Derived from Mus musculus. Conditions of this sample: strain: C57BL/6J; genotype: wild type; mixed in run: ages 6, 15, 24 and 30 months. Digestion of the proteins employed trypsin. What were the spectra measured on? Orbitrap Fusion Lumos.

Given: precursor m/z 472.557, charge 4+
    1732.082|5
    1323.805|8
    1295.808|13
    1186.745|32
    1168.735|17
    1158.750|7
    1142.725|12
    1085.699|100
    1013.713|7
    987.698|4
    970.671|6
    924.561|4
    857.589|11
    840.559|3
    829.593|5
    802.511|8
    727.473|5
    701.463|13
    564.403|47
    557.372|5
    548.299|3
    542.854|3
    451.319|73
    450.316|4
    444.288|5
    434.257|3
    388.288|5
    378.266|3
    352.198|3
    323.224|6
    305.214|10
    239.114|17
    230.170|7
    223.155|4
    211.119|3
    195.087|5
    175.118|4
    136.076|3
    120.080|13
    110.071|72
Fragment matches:
- 451.319: y_1 +K(+304.21)
- 564.403: y_2 +L
- 701.463: y_3 +H
- 802.511: y_4 +T
- 857.589: b_5
- 970.671: b_6 +L
- 1085.699: b_7 +D
- 1186.745: b_8 +T
- 1323.805: b_9 +H
- 1295.808: y_9-H2O
- 557.372: b_2-NH3
- 727.473: b_4-NH3
- 840.559: b_5-NH3
- 1168.735: b_8-H2O
- 829.593: a_5
- 1158.750: a_8
- 211.119: int. TH-CO
- 239.114: int. TH
- 352.198: int. THL
- 110.071: imm H
- 305.214: cleaved tag
Best hit: (+304.21)-RILGLLDTHLK(+304.21) (prob. 0.99)
Molecular formula: C74[13C]14H153N19[15N]4O21; Cleavages seen: 6 of 10; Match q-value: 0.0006; From protein: Elongation factor 1-gamma (Eef1g, Q9D8N0); Residues: 137-147; Taxon: Mus musculus; Measured neutral mass: 1886.199 Da; Residues the ladder does not order: R1-L5